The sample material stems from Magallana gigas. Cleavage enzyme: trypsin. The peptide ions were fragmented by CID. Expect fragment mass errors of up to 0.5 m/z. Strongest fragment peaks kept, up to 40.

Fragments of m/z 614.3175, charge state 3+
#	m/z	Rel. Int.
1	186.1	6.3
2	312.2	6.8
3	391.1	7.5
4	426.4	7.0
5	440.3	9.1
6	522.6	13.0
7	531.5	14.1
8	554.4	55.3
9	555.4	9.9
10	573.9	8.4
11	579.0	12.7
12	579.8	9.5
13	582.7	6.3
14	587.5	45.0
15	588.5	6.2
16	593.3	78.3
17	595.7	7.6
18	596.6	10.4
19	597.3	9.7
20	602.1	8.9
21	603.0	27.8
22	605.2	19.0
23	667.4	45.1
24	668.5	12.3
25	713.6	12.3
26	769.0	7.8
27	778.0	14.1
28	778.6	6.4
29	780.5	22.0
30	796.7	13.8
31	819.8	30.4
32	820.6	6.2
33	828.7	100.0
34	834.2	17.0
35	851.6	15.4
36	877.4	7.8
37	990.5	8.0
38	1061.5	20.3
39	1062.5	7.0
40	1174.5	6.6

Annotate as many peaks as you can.
y2 +HR 312.2
y3 +Q 440.3
y4 +N 554.4
y5 +L 667.4
y6 +I 780.5
y6^2 391.1
y7 +A 851.6
y7^2 426.4
y12^2 713.6
y13^2 +E 778.0
y14^2 +T 828.7
y15^3 +K 595.7
b2 +GK 186.1
b8 877.4
b9 +L 990.5
b10 +A 1061.5
b10^2 531.5
b11 +I 1174.5
b15^2 834.2
y10-H2O^2 573.9
y13-H2O^2 769.0
b10-H2O^2 522.6
b11-H2O^2 579.0
y4+i 555.4
y5+i 668.5
b10+i 1062.5

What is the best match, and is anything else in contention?
#1 GKTENM(ox)EALAILNQHR [secure, 99%]

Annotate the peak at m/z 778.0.
The ion at m/z 778.0 is y13^2, corresponding to the last 13 residues (ENMEALAILNQHR), charge 2+.

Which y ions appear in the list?
y2, y3, y4, y5, y6, y7, y12, y13, y14 and y15.

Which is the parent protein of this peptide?
Trifunctional enzyme subunit alpha, mitochondrial (CGI_10023439, K1QSX8), residues 2024 to 2039; the same sequence is also encoded elsewhere (other genes: 5).